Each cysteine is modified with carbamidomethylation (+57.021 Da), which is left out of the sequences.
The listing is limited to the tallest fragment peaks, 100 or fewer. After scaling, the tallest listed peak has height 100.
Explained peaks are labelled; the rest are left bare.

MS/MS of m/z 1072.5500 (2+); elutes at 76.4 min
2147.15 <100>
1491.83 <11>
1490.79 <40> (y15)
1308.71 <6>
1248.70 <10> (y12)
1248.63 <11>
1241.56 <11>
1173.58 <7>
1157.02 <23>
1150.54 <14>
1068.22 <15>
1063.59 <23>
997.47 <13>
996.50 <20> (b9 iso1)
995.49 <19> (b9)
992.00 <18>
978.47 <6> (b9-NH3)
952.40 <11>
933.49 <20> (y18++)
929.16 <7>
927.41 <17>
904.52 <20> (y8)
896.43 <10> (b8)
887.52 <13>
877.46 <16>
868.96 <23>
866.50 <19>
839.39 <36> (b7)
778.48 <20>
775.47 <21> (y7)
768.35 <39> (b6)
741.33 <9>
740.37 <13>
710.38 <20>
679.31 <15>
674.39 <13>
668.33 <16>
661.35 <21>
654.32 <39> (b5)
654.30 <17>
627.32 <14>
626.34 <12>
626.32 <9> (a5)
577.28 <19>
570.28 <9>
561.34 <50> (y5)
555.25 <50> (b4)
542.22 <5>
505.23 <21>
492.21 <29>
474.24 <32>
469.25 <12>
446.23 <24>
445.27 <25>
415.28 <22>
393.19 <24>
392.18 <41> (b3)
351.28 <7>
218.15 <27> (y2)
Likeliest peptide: DYLYVNAGVSTGETIFPVAK
Confidence: 99%
Other possibilities: none in contention
Mods: none | Formula: C99H150N22O31 | Matched intensity: 38% | Bond coverage: 12 of 19 | Species: Flavobacterium johnsoniae | Neutral mass: 2143.085 Da | Residues whose order the peaks leave open: D1-Y2, S10-G12, T14-I15, F16-V18, A19-K20

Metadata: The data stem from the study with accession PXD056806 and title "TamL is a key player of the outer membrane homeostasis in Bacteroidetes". Origin (species): Flavobacterium johnsoniae. Recorded for this sample: medium: CYE medium. The digesting enzyme was trypsin. Instrument: timsTOF Pro.